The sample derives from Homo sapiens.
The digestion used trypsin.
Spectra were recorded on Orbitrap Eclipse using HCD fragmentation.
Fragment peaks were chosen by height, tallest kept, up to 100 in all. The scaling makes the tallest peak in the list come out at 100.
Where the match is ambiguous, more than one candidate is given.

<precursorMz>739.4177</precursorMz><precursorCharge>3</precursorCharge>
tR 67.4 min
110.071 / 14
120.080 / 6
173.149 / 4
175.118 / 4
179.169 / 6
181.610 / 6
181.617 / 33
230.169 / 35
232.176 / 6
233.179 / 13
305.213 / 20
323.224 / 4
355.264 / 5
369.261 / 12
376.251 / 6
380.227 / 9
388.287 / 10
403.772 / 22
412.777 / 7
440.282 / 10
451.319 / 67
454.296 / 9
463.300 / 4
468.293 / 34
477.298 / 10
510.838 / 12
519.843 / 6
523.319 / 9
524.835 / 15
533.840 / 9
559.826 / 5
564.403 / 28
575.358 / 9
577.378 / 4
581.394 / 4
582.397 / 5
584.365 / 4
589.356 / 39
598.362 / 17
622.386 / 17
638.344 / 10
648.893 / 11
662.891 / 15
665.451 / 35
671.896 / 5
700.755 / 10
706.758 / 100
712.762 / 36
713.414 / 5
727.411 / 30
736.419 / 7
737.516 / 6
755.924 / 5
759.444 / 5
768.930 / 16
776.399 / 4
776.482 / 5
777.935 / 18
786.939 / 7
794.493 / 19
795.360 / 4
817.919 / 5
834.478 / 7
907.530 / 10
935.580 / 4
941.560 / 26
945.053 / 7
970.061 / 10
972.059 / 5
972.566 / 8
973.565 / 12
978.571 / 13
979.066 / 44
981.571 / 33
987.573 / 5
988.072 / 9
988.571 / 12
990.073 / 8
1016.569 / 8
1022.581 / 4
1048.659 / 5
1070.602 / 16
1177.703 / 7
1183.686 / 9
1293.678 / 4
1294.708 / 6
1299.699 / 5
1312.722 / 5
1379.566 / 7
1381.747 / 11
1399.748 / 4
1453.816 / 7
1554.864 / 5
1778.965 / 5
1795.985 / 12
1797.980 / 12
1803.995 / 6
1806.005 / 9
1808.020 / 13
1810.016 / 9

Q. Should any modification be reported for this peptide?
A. Yes, the peptide carries a TMTpro tag on the N-terminus, a TMTpro tag on K1, phosphorylation on S2 and a TMTpro tag on K10.

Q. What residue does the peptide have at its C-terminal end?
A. It is lysine (K).

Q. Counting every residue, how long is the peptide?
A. Peptide length = 10 residues.

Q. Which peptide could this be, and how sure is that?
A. (+304.21)-K(+304.21)S(+79.97)ELEFETLK(+304.21)
Estimated probability: 99%

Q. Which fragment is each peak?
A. [(706.76, "p-H3PO4^3+"), (451.32, "y1"), (589.36, "b5-H3PO4^2+"), (665.45, "y3"), (468.29, "b3-H3PO4^2+"), (727.41, "b7-H3PO4^2+"), (564.40, "y2"), (941.56, "y5"), (403.77, "b2-H3PO4^2+"), (305.21, "tag ion"), (794.49, "y4"), (777.94, "b8-H3PO4^2+"), (1070.60, "y6"), (524.84, "b4-H3PO4^2+"), (662.89, "b6-H3PO4^2+"), (369.26, "b1^2+"), (1381.75, "y9-H3PO4"), (638.34, "b5^2+"), (1183.69, "y7"), (1453.82, "b7-H3PO4"), (1177.70, "b5-H3PO4"), (834.48, "b9-H3PO4^2+"), (120.08, "immonium F"), (737.52, "b1"), (1294.71, "y8-H2O"), (776.48, "y4-H2O"), (1312.72, "y8"), (1554.86, "b8-H3PO4"), (817.92, "b8-H2O^2+"), (1048.66, "b4-H3PO4"), (935.58, "b3-H3PO4"), (776.40, "b7^2+")]

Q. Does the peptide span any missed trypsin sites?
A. 1 (after K1).

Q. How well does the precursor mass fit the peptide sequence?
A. Calculation gives m/z 739.4180, hence an error of -0.5 ppm.

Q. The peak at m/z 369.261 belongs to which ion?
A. At m/z 369.261: b1^2+, corresponding to the first residue (K), charge 2+.

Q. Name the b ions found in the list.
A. b1, b5 and b7.